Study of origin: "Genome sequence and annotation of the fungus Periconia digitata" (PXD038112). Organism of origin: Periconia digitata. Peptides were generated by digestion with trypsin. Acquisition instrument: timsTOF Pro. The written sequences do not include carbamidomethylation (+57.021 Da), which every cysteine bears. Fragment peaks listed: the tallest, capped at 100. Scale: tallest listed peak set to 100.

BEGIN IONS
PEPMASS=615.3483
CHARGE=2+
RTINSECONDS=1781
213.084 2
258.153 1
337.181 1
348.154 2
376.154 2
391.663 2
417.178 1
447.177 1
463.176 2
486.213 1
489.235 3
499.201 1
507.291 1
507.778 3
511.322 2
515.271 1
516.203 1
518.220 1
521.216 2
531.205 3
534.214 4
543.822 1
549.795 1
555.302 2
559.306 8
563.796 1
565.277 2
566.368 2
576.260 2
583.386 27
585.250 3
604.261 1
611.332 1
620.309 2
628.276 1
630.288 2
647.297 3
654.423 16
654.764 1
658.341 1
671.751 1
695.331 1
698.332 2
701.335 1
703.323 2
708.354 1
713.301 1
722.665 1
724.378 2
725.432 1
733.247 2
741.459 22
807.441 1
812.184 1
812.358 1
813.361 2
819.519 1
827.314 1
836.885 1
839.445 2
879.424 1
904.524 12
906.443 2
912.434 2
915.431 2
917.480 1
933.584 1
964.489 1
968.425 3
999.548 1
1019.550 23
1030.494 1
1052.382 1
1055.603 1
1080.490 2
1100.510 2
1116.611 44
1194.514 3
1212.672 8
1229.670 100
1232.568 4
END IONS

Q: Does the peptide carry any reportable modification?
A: No modification to report.

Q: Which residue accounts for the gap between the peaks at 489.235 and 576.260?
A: Difference 87.025, in line with serine (S) (residue mass 87.032).

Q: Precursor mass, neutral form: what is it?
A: The neutral mass is 1228.682 Da, from (m/z − 1.00728) × 2.

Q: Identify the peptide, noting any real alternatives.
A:
#1 LPDYSAPVVLR	very high

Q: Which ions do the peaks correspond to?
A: 1116.611 is y10, 583.386 is y5, 1019.550 is y9, 741.459 is y7, 654.423 is y6, 904.524 is y8, 534.214 is internal PDYSA, 647.297 is b6, 489.235 is b4, 576.260 is b5, 566.368 is y5-NH3, 213.084 is internal PD, 549.795 is y10-H2O++